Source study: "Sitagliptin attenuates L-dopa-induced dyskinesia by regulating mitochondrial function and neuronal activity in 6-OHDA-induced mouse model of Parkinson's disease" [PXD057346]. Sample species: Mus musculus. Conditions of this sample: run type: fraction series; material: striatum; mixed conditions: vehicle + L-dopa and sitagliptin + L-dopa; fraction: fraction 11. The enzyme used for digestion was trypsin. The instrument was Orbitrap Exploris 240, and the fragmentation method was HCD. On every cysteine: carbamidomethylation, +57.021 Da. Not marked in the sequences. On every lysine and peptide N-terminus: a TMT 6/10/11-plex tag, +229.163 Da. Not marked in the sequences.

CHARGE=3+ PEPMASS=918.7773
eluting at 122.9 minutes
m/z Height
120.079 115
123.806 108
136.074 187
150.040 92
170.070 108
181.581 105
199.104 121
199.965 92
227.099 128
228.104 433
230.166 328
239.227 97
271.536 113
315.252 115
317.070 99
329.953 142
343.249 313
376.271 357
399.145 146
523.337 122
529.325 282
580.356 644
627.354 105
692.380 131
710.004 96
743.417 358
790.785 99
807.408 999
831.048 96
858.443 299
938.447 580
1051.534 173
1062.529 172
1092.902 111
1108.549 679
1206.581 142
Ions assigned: 376.27 y1 | 523.34 y2 | 580.36 y3 | 743.42 y4 | 858.44 y5 | 1062.53 y7 | 1206.58 y9 | 343.25 b1 | 529.33 b2 | 692.38 b3 | 807.41 b4 | 938.45 b5 | 1051.53 b6 | 1108.55 b7 | 315.25 a1 | 199.10 PE-CO internal | 227.10 PE internal | 399.15 PEDG internal | 120.08 F immonium | 136.07 Y immonium | 230.17 cleaved tag
Proposed sequence: LWYDMLGVPEDGSGFDYGFK, firm, 99%
Calculated mass: 2753.3453 Da
Mass error: -12.8 ppm
Backbone bonds with an ion: 14 of 19
Organism: Mus musculus
Residues whose order the peaks leave open: V8-D11, G12-S13, G14-F15